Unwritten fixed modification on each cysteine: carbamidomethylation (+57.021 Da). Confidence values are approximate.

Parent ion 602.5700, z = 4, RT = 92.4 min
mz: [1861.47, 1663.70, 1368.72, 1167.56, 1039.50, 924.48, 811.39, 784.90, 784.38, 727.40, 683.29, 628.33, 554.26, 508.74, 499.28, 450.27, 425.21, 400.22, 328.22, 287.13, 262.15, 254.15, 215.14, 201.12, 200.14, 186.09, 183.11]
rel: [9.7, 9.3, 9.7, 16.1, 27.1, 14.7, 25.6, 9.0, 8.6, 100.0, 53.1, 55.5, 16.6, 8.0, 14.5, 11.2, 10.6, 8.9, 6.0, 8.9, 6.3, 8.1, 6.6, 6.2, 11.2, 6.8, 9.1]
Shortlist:
#1 KQELEVLTANIQDLKEEYSR isolated at M+1 | good
Formula: C104H172N28O37; Calculated mass: 2405.2438 Da; Matched intensity: 78%; Bonds covered: 11 of 19; Protein match: Kinetochore protein Spc25 (SPC25, Q9HBM1); Species: Homo sapiens; Order not fixed by the main ion series: K1-L4, L7-I11, S19-R20
Peak assignments: internal AN (186.09), internal LT (215.14), y(2) (262.15), internal TAN (287.13), internal LTAN (400.22), y(3) (425.21), b(4) (499.28), y(4) (554.26), b(5) (628.33), y(5) (683.29), b(6) (727.40), y(6) (811.39), y(7) (924.48), y(8) (1039.50), y(9) (1167.56)

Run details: Species: Homo sapiens. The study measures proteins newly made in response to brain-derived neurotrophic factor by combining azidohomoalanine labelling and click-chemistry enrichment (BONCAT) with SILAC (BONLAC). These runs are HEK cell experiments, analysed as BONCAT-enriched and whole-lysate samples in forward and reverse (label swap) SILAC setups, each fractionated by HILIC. Peptides were produced with trypsin as the protease. Fragmentation: HCD.